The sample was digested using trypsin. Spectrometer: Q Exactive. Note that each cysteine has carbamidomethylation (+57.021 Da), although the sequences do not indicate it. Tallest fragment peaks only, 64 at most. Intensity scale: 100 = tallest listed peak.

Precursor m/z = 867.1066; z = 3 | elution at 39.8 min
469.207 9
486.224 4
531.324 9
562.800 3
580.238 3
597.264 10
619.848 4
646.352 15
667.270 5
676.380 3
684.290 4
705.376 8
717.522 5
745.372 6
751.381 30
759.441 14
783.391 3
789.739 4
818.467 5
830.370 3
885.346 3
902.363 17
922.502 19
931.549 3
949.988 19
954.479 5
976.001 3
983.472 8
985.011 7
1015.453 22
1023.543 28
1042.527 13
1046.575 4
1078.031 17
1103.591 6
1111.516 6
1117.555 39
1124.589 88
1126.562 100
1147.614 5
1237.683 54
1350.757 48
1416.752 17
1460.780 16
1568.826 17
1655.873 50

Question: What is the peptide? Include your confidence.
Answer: FSLPADNAQSW(diox)LLTTYLDKDIR (confidence 0.90)

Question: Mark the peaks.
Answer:
- 469.207: internal PADNA
- 531.324: y4
- 562.800: y9++
- 597.264: internal PADNAQ
- 646.352: y5
- 751.381: y19+++
- 759.441: y6
- 922.502: y7
- 976.001: y16-H2O++
- 985.011: y16++
- 1023.543: y8
- 1042.527: y17++
- 1078.031: y18++
- 1117.555: y19-H2O++
- 1124.589: y9
- 1126.562: y19++
- 1237.683: y10
- 1350.757: y11
- 1568.826: y12
- 1655.873: y13